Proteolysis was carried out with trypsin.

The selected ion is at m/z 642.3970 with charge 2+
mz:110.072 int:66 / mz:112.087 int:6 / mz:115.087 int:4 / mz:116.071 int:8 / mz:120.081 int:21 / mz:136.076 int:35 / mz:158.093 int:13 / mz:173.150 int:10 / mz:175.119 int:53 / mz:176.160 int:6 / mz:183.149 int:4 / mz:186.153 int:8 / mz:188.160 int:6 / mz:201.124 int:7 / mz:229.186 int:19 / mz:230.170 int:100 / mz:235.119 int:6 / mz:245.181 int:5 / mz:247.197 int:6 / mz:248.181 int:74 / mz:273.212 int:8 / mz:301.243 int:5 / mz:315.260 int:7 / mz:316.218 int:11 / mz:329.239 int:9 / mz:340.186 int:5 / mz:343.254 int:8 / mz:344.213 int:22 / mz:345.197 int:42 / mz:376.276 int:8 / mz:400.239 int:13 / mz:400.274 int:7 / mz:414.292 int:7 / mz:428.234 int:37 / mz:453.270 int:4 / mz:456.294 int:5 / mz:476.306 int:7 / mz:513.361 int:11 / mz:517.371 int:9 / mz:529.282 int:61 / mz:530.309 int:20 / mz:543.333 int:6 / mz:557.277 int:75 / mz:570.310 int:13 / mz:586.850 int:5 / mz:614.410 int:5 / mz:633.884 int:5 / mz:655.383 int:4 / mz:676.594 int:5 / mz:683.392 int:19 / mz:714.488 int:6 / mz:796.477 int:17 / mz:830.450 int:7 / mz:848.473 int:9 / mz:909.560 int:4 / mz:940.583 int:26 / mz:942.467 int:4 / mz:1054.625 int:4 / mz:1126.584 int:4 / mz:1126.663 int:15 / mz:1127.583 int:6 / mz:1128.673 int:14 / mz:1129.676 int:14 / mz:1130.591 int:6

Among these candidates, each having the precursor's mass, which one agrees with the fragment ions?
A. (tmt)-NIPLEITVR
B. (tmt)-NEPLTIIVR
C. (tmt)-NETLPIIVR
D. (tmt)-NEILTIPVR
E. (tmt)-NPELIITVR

Answer E: (tmt)-NPELIITVR. Matching b and y ions: 5 for A, 6 for B, 3 for C, 3 for D and 8 for E.

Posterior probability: 99%
Annotated peaks:
m/z 112.09: imm. R-NH3
m/z 158.09: y1-NH3
m/z 175.12: y1
m/z 230.17: cleaved tag
m/z 316.22: a1
m/z 344.21: b1
m/z 570.31: b3
m/z 633.88: precursor-NH3^2+
m/z 683.39: b4
m/z 714.49: y6
m/z 796.48: b5
m/z 909.56: b6
m/z 940.58: y8